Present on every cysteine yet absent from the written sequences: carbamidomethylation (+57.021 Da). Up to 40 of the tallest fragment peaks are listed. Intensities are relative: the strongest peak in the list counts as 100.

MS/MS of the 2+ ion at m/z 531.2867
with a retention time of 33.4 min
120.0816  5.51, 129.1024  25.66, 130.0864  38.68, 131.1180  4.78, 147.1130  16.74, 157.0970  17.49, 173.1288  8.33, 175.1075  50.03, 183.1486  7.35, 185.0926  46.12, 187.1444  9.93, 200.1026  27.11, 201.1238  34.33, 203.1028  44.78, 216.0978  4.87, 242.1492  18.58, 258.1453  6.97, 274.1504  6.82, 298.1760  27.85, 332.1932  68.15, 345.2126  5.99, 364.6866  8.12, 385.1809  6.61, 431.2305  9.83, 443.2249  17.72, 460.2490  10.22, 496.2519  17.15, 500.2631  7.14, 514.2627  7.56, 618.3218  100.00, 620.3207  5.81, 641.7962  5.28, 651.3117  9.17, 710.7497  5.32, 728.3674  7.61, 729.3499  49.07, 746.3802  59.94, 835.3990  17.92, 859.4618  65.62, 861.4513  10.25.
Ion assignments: 147.1130: y1 +K; 332.1932: y3 +GQ; 460.2490: y4 +Q; 618.3218: y6 +SA; 746.3802: y7 +Q; 859.4618: y8 +L; 203.1028: b2 +TT; 129.1024: y1-H2O; 130.0864: y1-NH3; 258.1453: y2-NH3; 443.2249: y4-NH3; 514.2627: y5-NH3; 728.3674: y7-H2O; 729.3499: y7-NH3; 364.6866: y7-H2O++; 185.0926: b2-H2O; 298.1760: b3-H2O; 175.1075: a2; 200.1026: int AQ; 216.0978: int QS; 242.1492: int LQ; 385.1809: int AQGQ
Sequences that fit:
  TTLQSAQGQK, probability 99%
Mods: none
Formula: C43H76N14O17
Precursor error: +7.1 ppm
Share of listed intensity explained: 79%
Bonds covered: 6 of 9
Protein: Deoxyribonuclease-2-beta (DNASE2B, Q8WZ79)
Protein's organism: Homo sapiens
Measured neutral mass: 1060.559 Da
Order taken from the database: S5-A6, G8-Q9

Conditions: Sample: Homo sapiens. How were the ions fragmented? By HCD.